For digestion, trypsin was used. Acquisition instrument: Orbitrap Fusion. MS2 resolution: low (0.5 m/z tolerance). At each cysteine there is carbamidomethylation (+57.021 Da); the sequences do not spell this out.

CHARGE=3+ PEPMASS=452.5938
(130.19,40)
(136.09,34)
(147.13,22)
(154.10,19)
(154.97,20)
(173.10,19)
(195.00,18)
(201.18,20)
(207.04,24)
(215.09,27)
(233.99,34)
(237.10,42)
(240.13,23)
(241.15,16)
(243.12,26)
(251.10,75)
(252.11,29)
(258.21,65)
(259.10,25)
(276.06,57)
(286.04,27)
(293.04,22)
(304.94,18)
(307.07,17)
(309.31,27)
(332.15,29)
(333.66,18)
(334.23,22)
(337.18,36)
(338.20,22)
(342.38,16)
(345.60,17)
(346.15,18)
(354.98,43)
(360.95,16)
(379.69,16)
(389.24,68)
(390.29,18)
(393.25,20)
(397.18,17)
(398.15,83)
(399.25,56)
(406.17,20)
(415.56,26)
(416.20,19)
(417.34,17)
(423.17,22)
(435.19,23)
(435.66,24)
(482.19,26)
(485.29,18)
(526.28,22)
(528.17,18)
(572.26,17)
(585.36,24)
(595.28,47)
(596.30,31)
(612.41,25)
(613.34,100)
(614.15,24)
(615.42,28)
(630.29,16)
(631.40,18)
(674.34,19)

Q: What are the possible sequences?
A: LHFQSLQILEK
Estimated confidence: 0.99
Also possible: n/a

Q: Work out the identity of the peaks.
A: y1 = 147.13, b2 = 251.10, y2 = 276.06, y3 = 389.24, y3+i = 390.29, b3 = 398.15, y4-NH3 = 485.29, b4 = 526.28, b5 = 613.34, b5+i = 614.15, y5 = 630.29

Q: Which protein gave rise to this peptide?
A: Uncharacterized protein (Tery_2076, Q113K7), residues 402 to 412.

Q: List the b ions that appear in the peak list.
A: b2, b3, b4 and b5.

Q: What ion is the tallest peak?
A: The peak at m/z 613.34 belongs to b5, i.e. the first 5 residues (LHFQS), charge 1+.

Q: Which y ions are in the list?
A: y1, y2, y3 and y5.